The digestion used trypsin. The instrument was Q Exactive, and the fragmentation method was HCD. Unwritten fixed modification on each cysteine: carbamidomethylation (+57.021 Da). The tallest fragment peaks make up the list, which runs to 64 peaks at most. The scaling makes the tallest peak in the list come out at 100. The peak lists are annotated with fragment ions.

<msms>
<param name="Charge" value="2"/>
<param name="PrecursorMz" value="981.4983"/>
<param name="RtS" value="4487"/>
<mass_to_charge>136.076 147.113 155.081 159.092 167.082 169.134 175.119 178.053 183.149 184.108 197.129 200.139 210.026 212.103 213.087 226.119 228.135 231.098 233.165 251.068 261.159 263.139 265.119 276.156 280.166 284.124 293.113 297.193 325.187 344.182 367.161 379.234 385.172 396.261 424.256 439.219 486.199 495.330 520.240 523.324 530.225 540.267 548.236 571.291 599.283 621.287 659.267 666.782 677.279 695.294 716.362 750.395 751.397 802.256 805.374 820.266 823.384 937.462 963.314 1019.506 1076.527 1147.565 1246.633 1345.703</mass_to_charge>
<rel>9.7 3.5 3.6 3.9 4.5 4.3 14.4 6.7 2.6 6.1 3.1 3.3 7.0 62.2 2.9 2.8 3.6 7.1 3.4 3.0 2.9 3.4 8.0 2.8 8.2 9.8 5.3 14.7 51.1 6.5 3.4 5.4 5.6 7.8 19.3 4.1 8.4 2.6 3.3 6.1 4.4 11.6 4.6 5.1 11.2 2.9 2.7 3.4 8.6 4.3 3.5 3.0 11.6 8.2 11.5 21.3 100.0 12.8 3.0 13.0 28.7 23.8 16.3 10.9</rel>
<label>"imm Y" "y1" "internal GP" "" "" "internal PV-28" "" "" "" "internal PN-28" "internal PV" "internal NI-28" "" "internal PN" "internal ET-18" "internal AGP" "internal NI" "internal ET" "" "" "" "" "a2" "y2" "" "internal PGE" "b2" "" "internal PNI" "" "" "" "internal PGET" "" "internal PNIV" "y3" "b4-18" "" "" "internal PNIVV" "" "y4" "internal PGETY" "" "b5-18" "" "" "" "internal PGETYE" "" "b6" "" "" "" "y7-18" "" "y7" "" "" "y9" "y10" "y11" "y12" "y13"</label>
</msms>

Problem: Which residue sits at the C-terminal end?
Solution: Lysine, written K.

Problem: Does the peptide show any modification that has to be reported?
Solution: No, none.

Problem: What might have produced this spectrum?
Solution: EYPNIVVAGPVPGETYEK
Assignment confidence: secure